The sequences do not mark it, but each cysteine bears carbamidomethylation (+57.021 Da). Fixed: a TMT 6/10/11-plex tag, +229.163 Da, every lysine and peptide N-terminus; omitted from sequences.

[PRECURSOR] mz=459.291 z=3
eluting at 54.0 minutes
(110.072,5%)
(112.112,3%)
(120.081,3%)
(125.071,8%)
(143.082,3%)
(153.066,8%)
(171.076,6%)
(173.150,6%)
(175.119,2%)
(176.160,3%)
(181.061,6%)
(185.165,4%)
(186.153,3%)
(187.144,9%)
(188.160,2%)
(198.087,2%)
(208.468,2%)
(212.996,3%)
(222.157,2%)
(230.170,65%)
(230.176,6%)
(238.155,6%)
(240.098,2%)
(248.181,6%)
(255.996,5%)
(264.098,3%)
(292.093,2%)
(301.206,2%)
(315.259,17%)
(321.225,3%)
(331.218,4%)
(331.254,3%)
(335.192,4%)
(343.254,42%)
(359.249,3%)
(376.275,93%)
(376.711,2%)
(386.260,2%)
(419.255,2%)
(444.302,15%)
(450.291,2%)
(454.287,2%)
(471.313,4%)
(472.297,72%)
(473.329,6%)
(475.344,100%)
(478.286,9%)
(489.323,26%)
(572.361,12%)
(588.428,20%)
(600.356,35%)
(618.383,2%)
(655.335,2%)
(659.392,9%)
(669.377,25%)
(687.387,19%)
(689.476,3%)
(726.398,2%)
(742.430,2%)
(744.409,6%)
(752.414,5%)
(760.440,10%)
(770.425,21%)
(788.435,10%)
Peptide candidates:
  LEQSTIVK - very high
Chemical formula: C56[13C]8H112N12[15N]2O18
Explained intensity: 75%
Bond coverage: 7 of 7
Source protein: Peptidyl-prolyl cis-trans isomerase FKBP4 (FKBP4, Q02790)
Location: 267-274
Species: Homo sapiens
Precursor neutral mass: 1374.851 Da
Residues the ladder does not order: none
Peak assignments:
intact tag	230.170
a_1+	315.259
b_1+	343.254
y_1-NH3+	359.249
y_1+	376.275
a_2+	444.302
b_2-H2O+	454.287
b_2+	472.297
y_2+	475.344
a_3+	572.361
y_3+	588.428
b_3+	600.356
a_4+	659.392
b_4-H2O+	669.377
b_4+	687.387
y_4+	689.476
a_5+	760.440
b_5-H2O+	770.425
b_5+	788.435

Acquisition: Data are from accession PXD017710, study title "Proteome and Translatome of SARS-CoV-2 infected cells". The sample comes from Homo sapiens. The sample: run type: fraction series; material: cells; fraction: 5. Cleavage enzyme: trypsin. Instrument = Q Exactive HF; fragmentation = HCD.